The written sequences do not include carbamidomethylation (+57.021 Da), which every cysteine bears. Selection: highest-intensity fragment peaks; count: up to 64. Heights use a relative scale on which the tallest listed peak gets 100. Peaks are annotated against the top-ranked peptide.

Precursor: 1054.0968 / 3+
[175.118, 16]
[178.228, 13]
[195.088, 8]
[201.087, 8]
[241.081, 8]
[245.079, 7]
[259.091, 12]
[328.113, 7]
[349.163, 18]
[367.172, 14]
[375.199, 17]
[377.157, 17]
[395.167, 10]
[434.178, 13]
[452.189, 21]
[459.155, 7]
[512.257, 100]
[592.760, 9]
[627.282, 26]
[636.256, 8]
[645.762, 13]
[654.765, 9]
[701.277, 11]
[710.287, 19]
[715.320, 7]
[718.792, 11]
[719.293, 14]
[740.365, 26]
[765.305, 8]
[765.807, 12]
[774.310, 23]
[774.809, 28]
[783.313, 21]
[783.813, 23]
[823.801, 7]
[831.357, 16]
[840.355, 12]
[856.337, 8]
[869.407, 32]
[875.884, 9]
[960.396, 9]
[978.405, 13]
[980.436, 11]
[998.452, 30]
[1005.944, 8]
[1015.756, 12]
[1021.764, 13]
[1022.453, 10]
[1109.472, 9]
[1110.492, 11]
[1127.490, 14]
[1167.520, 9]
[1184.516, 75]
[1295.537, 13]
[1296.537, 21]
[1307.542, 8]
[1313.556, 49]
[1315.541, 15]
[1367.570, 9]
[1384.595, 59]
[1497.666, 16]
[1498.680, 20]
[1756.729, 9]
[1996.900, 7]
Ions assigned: y1 = 175.118, internal-GH = 195.088, b2 = 201.087, internal-EE-18 = 241.081, internal-EE = 259.091, internal-GHGP = 349.163, a4 = 367.172, y3 = 375.199, b4-18 = 377.157, b4 = 395.167, b5-18 = 434.178, b5 = 452.189, y4 = 512.257, y10^2 = 592.760, y5 = 627.282, b14-98^2 = 718.792, b14-98^2 13C = 719.293, y6 = 740.365, b15-98^2 = 783.313, b15-98^2 13C = 783.813, y7 = 869.407, y8-18 = 980.436, y8 = 998.452, b11 = 1109.472, y9 = 1127.490, y10 = 1184.516, y11-18 = 1295.537, y11-17 = 1296.537, b13-98 = 1307.542, y11 = 1313.556, y12-17 = 1367.570, y12 = 1384.595, y13 = 1497.666, y13 13C = 1498.680
Candidate sequences:
- EAGHGPGKDEMT[Phospho]DEELAEGEEEIDHAER	very high
Molecular formula: C124H191N36O57PS; Calculated mass: 3159.2612 Da; Error: +2.3 ppm; Intensity explained: 69%; From protein: Calcium-transporting ATPase (Atp2b3, Q0VF55); Position in protein: 1068-1095; Precursor neutral mass: 3159.269 Da

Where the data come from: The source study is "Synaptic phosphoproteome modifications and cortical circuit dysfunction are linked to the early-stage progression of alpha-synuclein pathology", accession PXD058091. Biological source: Mus musculus. The sample: strain: C57; material: sensorimotor cortex homogenate; treatment: alpha-synuclein preformed fibrils; time: 3 months post-injection; extract: phosphopeptide enrichment (PolyMAC). Digestion of the proteins employed trypsin. Tandem mass spectra were obtained on Orbitrap Fusion Lumos by means of HCD fragmentation.